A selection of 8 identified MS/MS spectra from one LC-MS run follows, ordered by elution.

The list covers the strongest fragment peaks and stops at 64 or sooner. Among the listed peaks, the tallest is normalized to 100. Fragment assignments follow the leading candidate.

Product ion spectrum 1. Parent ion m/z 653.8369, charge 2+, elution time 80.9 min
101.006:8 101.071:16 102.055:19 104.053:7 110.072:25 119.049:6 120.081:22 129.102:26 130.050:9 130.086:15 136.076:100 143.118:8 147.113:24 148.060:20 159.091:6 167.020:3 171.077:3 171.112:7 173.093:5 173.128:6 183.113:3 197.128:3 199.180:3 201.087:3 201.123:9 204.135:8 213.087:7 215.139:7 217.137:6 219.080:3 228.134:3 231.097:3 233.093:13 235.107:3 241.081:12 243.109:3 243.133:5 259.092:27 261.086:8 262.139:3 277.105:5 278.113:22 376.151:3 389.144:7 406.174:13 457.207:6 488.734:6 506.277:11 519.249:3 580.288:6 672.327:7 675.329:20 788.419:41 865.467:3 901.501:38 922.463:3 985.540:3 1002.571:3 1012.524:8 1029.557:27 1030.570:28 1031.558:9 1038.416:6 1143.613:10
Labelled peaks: 148.060 y1 | 277.105 y2 | 675.329 y5 | 788.419 y6 | 901.501 y7 | 1029.557 y8 | 1143.613 y9 | 278.113 b2 | 406.174 b3 | 519.249 b4 | 1030.570 b8 | 130.050 y1-18 | 259.092 y2-18 | 1012.524 y8-17 | 506.277 y8-18^2 | 261.086 b2-17 | 389.144 b3-17 | 1002.571 a8 | 215.139 IE-28 internal | 243.109 NQ internal | 243.133 IE internal | 101.071 Q immonium | 102.055 E immonium | 136.076 Y immonium
Interpretation: YNQLLRIEEE - 99%
Precursor error: +2.1 ppm | Protein match: Alpha-enolase (ENO1, P06733)

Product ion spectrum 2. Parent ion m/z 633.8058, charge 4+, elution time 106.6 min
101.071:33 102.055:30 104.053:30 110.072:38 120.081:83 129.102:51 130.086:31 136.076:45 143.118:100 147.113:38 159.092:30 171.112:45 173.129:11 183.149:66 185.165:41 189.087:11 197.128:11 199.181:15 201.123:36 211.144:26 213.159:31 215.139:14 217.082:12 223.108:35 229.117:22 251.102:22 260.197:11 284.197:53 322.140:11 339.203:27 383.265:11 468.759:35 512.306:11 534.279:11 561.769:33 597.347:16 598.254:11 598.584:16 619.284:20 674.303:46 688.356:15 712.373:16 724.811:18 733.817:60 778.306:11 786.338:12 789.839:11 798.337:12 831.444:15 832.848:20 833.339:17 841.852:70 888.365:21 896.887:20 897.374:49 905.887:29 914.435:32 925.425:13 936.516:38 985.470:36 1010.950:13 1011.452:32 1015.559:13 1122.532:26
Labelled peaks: 147.113 y1 | 597.347 y4 | 712.373 y5 | 914.435 y7 | 985.470 y8 | 1122.532 y9 | 561.769 y9^2 | 619.284 y10^2 | 733.817 y13^2 | 798.337 y14^2 | 841.852 y15^2 | 905.887 y16^2 | 1010.950 y18^2 | 674.303 y18^3 | 171.112 b2 | 284.197 b3 | 383.265 b4 | 512.306 b5 | 129.102 y1-18 | 130.086 y1-17 | 724.811 y13-18^2 | 832.848 y15-18^2 | 833.339 y15-17^2 | 897.374 y16-17^2 | 143.118 a2 | 183.149 PI-28 internal | 185.165 IV-28 internal | 189.087 SE-28 internal | 201.123 VE-28 internal | 211.144 PI internal | 213.159 IV internal | 217.082 SE internal | 229.117 VE internal | 339.203 PIQ internal | 101.071 Q immonium | 102.055 E immonium | 110.072 H immonium | 120.081 F immonium
Interpretation: GIIVEPIQSEGGDN[Deamidated]HASDDFFRK - 99%
Precursor error: +0.5 ppm | Protein match: 4-aminobutyrate aminotransferase, mitochondrial (ABAT, P80404)

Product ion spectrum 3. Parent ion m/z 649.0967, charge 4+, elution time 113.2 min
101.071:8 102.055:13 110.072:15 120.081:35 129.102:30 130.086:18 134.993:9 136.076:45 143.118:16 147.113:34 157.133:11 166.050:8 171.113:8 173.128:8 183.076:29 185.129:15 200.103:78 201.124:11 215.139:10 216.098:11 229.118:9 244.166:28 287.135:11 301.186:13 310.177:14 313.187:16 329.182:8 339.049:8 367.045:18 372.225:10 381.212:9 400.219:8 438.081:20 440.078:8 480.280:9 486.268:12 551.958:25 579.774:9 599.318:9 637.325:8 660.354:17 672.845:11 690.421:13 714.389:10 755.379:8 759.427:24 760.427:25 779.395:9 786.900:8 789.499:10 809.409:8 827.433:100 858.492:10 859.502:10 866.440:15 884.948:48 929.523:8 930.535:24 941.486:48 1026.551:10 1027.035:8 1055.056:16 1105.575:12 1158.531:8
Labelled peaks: 147.113 y1 | 310.177 y2 | 381.212 y3 | 480.280 y4 | 714.389 y12^2 | 827.433 y14^2 | 551.958 y14^3 | 884.948 y15^2 | 941.486 y16^2 | 1026.551 y18^2 | 1055.056 y19^2 | 1105.575 y20^2 | 200.103 b2 | 313.187 b3 | 599.318 b7 | 129.102 y1-18 | 130.086 y1-17 | 183.076 b2-17 | 143.118 GI-28 internal | 157.133 IA-28 internal | 171.113 GI internal | 185.129 IA internal | 201.124 ID-28 internal | 216.098 TGG internal | 229.118 ID internal | 287.135 ATGG internal | 329.182 TGGI internal | 101.071 Q immonium | 102.055 E immonium | 110.072 H immonium | 136.076 Y immonium
Interpretation: AQIATGGIIDPEESHRLPVEVAYK - 99%
Precursor error: +1.1 ppm | Protein match: Plectin (PLEC, Q15149)

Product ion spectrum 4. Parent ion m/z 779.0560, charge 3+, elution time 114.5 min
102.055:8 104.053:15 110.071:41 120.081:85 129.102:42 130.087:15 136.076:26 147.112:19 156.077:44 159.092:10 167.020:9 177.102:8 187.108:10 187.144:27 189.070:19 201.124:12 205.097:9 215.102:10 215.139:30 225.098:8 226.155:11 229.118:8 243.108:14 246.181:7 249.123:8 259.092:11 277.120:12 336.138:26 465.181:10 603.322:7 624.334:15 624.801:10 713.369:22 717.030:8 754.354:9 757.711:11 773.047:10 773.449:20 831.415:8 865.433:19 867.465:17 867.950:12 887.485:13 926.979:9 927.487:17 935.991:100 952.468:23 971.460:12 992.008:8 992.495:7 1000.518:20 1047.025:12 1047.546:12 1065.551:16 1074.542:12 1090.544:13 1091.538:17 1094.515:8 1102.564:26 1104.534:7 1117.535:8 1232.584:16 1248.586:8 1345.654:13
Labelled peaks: 156.077 y1 | 243.108 y2 | 935.991 y17^2 | 1000.518 y18^2 | 1102.564 y20^2 | 189.070 b2 | 336.138 b3 | 465.181 b4 | 1047.025 b19^2 | 1090.544 b20^2 | 225.098 y2-18 | 926.979 y17-18^2 | 927.487 y17-17^2 | 992.008 y18-17^2 | 1104.534 b10-18 | 773.047 parent-18^3 | 177.102 GF-28 internal | 187.108 VS internal | 201.124 EV-28 internal | 205.097 GF internal | 229.118 EV internal | 249.123 FE-28 internal | 277.120 FE internal | 102.055 E immonium | 104.053 M immonium | 110.071 H immonium | 120.081 F immonium | 136.076 Y immonium
Interpretation: MGFEPLAYRGLETGSREVVSH - 90%
Precursor error: +1.5 ppm | Protein match: 4-hydroxyphenylpyruvate dioxygenase (HPD, P32754)

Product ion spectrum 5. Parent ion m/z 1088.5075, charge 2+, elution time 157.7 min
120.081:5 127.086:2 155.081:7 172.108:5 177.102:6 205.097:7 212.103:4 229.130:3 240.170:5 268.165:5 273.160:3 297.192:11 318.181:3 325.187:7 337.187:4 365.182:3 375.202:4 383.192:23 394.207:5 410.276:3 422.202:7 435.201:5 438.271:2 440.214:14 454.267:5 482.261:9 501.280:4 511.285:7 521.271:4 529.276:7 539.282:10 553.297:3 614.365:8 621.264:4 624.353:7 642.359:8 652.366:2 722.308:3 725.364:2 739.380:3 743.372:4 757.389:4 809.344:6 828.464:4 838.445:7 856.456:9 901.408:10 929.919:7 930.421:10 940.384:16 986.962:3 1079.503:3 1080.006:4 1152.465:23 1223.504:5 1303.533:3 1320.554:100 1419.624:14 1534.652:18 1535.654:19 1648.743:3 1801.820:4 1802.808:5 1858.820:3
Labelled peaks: 435.201 y3 | 621.264 y5 | 722.308 y6 | 809.344 y7 | 940.384 y8 | 1152.465 y10 | 1223.504 y11 | 1320.554 y12 | 1419.624 y13 | 1534.652 y14 | 1801.820 y17 | 901.408 y17^2 | 1858.820 y18 | 929.919 y18^2 | 205.097 b2 | 318.181 b3 | 375.202 b4 | 529.276 b6 | 642.359 b7 | 757.389 b8 | 856.456 b9 | 1303.533 y12-17 | 624.353 b7-18 | 739.380 b8-18 | 838.445 b9-18 | 177.102 a2 | 501.280 a6 | 614.365 a7 | 828.464 a9 | 1079.503 parent-18^2 | 127.086 GP-28 internal | 155.081 GP internal | 212.103 GPG internal | 268.165 IGP internal | 325.187 IGPG internal | 383.192 PGID internal | 482.261 PGIDV internal | 120.081 F immonium | 930.421 y18^2 isotope | 1080.006 parent-18^2 isotope | 1535.654 y14 isotope
Interpretation: GFIGPGIDVPAPDMSTGEREM - 99%
Precursor error: +1.3 ppm | Protein match: Glutamate dehydrogenase 1, mitochondrial (GLUD1, P00367)

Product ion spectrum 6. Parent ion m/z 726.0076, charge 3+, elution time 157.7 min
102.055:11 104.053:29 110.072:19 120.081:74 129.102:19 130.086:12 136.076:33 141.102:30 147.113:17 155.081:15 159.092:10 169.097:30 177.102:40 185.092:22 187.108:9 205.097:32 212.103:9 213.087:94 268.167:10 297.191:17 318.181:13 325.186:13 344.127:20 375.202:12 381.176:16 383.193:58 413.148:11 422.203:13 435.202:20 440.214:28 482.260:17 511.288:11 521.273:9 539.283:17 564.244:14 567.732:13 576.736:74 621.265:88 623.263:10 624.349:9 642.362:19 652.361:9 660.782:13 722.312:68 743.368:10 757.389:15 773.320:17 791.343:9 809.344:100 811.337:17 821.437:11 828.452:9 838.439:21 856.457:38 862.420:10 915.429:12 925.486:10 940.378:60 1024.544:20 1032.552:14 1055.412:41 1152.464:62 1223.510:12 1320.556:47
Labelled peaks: 435.202 y3 | 564.244 y4 | 621.265 y5 | 722.312 y6 | 809.344 y7 | 940.378 y8 | 1055.412 y9 | 1152.464 y10 | 576.736 y10^2 | 1223.510 y11 | 1320.556 y12 | 660.782 y12^2 | 205.097 b2 | 318.181 b3 | 375.202 b4 | 642.362 b7 | 757.389 b8 | 856.457 b9 | 1024.544 b11 | 567.732 y10-18^2 | 624.349 b7-18 | 838.439 b9-18 | 177.102 a2 | 141.102 PA-28 internal | 155.081 GP internal | 169.097 PA internal | 185.092 PD-28 internal | 212.103 GPG internal | 213.087 PD internal | 268.167 IGP internal | 325.186 IGPG internal | 344.127 PDM internal | 381.176 PAPD internal | 383.193 PGID internal | 482.260 PGIDV internal | 102.055 E immonium | 104.053 M immonium | 120.081 F immonium
Interpretation: GFIGPGIDVPAPDMSTGEREM - 99%
Precursor error: +1.5 ppm | Protein match: Glutamate dehydrogenase 1, mitochondrial (GLUD1, P00367)

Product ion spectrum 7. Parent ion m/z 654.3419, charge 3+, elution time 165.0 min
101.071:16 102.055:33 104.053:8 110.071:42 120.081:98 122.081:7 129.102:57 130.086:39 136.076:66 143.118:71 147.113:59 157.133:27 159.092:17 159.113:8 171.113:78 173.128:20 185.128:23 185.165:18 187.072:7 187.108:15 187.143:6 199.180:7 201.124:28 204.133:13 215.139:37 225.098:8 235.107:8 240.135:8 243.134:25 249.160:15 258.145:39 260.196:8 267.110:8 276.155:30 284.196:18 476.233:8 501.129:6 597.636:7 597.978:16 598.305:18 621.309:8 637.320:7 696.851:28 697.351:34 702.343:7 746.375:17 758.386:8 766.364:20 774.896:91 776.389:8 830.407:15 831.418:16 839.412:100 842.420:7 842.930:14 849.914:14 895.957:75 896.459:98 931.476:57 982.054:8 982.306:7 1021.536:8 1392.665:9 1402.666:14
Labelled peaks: 147.113 y1 | 276.155 y2 | 476.233 y4 | 1021.536 y8 | 696.851 y11^2 | 746.375 y12^2 | 774.896 y13^2 | 839.412 y14^2 | 895.957 y15^2 | 597.636 y15^3 | 931.476 y16^2 | 171.113 b2 | 284.196 b3 | 129.102 y1-18 | 130.086 y1-17 | 258.145 y2-18 | 830.407 y14-18^2 | 143.118 a2 | 157.133 AL-28 internal | 159.113 VS-28 internal | 185.128 AL internal | 187.072 EG internal | 187.108 VS internal | 215.139 LE-28 internal | 225.098 SH internal | 243.134 LE internal | 102.055 E immonium | 110.071 H immonium | 120.081 F immonium | 697.351 y11^2 isotope | 896.459 y15^2 isotope
Interpretation: VALEGVSHFFRELAEEK - 99%
Precursor error: -0.8 ppm | Protein match: Ferritin light chain (FTL, P02792)

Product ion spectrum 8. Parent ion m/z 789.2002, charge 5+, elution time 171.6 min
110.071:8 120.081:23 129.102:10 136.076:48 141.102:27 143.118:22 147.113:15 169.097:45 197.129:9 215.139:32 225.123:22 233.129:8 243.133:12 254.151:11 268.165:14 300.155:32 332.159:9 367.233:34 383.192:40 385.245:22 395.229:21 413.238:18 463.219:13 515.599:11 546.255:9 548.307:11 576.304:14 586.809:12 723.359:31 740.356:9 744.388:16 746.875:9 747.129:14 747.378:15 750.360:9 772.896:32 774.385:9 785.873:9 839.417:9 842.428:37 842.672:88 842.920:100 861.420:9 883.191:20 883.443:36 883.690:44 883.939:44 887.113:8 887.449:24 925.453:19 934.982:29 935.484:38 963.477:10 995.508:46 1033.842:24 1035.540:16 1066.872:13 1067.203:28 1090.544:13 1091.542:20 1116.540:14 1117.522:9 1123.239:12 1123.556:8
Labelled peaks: 147.113 y1 | 586.809 y10^2 | 723.359 y13^2 | 772.896 y14^2 | 515.599 y14^3 | 934.982 y17^2 | 887.113 y24^3 | 925.453 y25^3 | 995.508 y27^3 | 1033.842 y28^3 | 1066.872 y29^3 | 1090.544 y30^3 | 243.133 b2 | 300.155 b3 | 413.238 b4 | 576.304 b5 | 744.388 b7 | 129.102 y1-18 | 225.123 b2-18 | 395.229 b4-18 | 215.139 a2 | 385.245 a4 | 548.307 a5 | 268.165 PAV internal | 332.159 YPA internal | 383.192 PAVD internal | 110.071 H immonium | 136.076 Y immonium | 887.449 y24^3 isotope | 935.484 y17^2 isotope | 1067.203 y29^3 isotope
Interpretation: ELGIYPAVDPLDSTSRIMDPNIVGSEHYDVARGVQK - 90%
Precursor error: +0.4 ppm | Protein match: ATP synthase F(1) complex subunit beta, mitochondrial (ATP5F1B, P06576)

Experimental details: The sample was sourced from Homo sapiens. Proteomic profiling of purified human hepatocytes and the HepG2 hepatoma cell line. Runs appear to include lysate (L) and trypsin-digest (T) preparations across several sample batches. Experimental condition: method: Q Exactive, LC-MS/MS. For these spectra the fragmentation method was HCD.